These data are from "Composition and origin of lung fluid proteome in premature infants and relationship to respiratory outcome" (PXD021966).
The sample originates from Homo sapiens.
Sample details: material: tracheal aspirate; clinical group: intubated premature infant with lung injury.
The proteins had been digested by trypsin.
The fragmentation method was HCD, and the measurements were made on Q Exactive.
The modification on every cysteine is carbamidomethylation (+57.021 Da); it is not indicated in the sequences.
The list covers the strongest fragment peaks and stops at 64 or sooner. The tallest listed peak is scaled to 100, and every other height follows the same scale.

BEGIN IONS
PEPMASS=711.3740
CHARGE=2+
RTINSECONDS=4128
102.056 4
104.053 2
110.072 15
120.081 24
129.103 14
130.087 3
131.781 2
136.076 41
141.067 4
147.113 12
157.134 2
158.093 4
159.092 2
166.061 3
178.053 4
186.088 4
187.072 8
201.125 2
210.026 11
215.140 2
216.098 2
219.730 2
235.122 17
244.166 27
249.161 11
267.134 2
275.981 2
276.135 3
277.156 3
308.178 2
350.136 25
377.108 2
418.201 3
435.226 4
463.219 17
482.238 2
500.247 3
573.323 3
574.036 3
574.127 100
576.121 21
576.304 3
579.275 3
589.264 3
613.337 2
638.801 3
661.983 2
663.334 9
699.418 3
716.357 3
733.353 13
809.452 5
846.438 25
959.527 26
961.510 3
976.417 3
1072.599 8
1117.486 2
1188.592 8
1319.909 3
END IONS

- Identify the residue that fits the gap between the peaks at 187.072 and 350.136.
  For a gap of 163.064, the match is tyrosine (Y), with residue mass 163.063.

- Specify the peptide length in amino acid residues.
  Length: 12 residues.

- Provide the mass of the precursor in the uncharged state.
  By the relation M = (m/z − 1.00728) × 2, M is 1420.733 Da.

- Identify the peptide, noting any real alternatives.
  GEYIILCSEIPK
Match confidence: very strong, 99%

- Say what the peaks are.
  147.113 (y1), 244.166 (y2), 573.323 (y5), 733.353 (y6), 846.438 (y7), 959.527 (y8), 1072.599 (y9), 187.072 (b2), 350.136 (b3), 463.219 (b4), 576.304 (b5), 129.103 (y1-H2O), 130.087 (y1-NH3), 435.226 (a4), 102.056 (immonium E), 136.076 (immonium Y)

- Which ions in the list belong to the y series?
  y1, y2, y5, y6, y7, y8 and y9.

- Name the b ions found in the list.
  b2, b3, b4 and b5.